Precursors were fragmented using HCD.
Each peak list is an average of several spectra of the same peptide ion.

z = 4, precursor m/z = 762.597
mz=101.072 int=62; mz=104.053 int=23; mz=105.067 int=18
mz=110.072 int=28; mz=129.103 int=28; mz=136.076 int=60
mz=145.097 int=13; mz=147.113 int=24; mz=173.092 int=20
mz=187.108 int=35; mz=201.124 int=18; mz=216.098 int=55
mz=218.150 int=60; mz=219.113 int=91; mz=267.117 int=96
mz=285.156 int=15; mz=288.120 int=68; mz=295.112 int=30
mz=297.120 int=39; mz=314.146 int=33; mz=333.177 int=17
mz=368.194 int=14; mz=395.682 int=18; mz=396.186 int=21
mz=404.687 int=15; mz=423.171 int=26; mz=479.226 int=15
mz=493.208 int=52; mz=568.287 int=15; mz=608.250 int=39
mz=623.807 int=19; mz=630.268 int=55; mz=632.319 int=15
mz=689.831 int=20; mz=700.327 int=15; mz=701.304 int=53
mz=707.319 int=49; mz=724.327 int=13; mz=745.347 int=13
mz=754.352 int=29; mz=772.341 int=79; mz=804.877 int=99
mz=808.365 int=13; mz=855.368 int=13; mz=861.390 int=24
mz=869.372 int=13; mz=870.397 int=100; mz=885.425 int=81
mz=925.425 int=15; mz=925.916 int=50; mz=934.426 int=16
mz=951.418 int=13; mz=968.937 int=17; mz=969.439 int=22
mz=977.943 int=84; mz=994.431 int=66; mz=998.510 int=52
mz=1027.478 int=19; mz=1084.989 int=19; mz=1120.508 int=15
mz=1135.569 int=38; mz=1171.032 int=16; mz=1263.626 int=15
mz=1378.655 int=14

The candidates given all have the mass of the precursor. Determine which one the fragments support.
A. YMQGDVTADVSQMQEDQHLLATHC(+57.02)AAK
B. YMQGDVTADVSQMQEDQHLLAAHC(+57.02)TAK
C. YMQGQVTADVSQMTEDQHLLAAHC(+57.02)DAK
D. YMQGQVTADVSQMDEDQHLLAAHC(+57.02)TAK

(C)
Matched fragment ions of the b and y series: 5 for A, 5 for B, 30 for C and 17 for D.

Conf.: 99%
Peak assignments: y1 at 147.11 | y2 at 218.15 | y3 at 333.18 | y4 at 493.21 | y5 at 630.27 | y6 at 701.30 | y7 at 772.34 | y8 at 885.43 | y9 at 998.51 | y10 at 1135.57 | y10 2+ at 568.29 | y11 at 1263.63 | y11 2+ at 632.32 | y12 at 1378.66 | y12 2+ at 689.83 | y13 2+ at 754.35 | y14 2+ at 804.88 | y15 2+ at 870.40 | y16 2+ at 934.43 | y17 2+ at 977.94 | y18 2+ at 1027.48 | y19 2+ at 1084.99 | y20 2+ at 1120.51 | y21 2+ at 1171.03 | b2 at 295.11 | b3 at 423.17 | b5 at 608.25 | b6 at 707.32 | b7 at 808.37 | b9 at 994.43 | y1-H2O at 129.10 | y2-NH3 at 201.12 | y11-NH3 2+ at 623.81 | y13-H2O 2+ at 745.35 | y16-H2O 2+ at 925.43 | y16-NH3 2+ at 925.92 | y17-H2O 2+ at 968.94 | b8-H2O at 861.39 | a2 at 267.12 | TA-CO internal at 145.10 | TA internal at 173.09 | VS internal at 187.11 | SQ internal at 216.10 | GQV internal at 285.16 | TAD internal at 288.12 | QGQ internal at 314.15 | imm Q at 101.07 | imm M at 104.05 | imm H at 110.07 | imm Y at 136.08 | y17-H2O 2+ isotope at 969.44